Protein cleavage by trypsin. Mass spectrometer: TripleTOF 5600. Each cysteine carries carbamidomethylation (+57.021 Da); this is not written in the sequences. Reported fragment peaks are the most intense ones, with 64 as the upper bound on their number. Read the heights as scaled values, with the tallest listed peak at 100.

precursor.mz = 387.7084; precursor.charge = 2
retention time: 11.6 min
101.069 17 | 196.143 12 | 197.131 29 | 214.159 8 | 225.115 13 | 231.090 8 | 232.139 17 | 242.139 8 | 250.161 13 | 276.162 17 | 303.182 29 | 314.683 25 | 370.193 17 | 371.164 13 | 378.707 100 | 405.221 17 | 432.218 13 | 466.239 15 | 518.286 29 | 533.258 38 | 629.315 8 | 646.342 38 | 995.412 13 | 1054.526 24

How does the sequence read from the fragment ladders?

With m/z 387.7084 and charge 2+, the precursor has a neutral mass of 773.402 Da.

y series, C-terminal end first, starting from the mass of water plus a proton (19.018):
y2 232.139: +213.121 = tentatively G + R, or N + V, order unknown
y3 303.182: +71.043 = A
y4 432.218: +129.036 = E
y5 533.258: +101.040 = T
y6 646.342: +113.084 = L/I
From the last y ion up to MH+: 128.07 = Q

Reading, N- to C-terminus: QLTEA[213.121 Da] (unresolved stretches are given as masses). Any L could be I.

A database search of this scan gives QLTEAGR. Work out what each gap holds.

213.121: GR, 213.123 by calculation
Calculated mass 773.403 Da; observed 773.402 Da.

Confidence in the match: near certain, 99%
Annotation: a(1) at 101.07; a(2) at 214.16; y(2) at 232.14; y(3) at 303.18; precursor-H2O(2+) at 378.71; y(4) at 432.22; y(5) at 533.26; y(6)-NH3 at 629.32; y(6) at 646.34